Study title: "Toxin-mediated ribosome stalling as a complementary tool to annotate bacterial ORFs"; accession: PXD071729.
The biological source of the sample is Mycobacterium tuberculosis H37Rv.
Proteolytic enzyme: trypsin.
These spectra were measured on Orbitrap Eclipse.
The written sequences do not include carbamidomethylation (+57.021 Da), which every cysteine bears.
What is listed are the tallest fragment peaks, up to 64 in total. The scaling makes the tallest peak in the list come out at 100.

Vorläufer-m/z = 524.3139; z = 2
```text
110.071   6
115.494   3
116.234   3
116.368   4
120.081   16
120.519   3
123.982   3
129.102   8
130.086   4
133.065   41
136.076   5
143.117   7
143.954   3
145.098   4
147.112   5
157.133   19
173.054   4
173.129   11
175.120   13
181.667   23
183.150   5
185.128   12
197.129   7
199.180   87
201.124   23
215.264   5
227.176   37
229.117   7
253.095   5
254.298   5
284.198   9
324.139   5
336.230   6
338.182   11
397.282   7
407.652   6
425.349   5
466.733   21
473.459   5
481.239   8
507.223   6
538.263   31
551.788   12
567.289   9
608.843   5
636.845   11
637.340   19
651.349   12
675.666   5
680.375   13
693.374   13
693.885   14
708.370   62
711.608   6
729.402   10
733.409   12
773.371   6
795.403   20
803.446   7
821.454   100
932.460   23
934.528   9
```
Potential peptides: {"LILGIGSGW(kyn)K": "85%", "anything else": "15%"}
PTMs: oxidation to kynurenine on W9
Elemental formula: C49H82N12O13
Monoisotopic mass: 1046.6124 Da
Intensity explained: 43%
From protein: Possible oxidoreductase (Rv0044c, P71701)
Protein positions: 109-118
Organism: Mycobacterium tuberculosis
Neutral mass: 1046.613 Da
Residues the ladder does not order: S7-W9
Fragment annotation: 129.102 is y1-H2O+, 130.086 is y1-NH3+, 147.112 is y1+, 199.180 is a2+, 227.176 is b2+, 284.198 is int ILG, 397.282 is b4+, 481.239 is y4+, 538.263 is y5+, 651.349 is y6+, 708.370 is y7+, 803.446 is y8-H2O+, 821.454 is y8+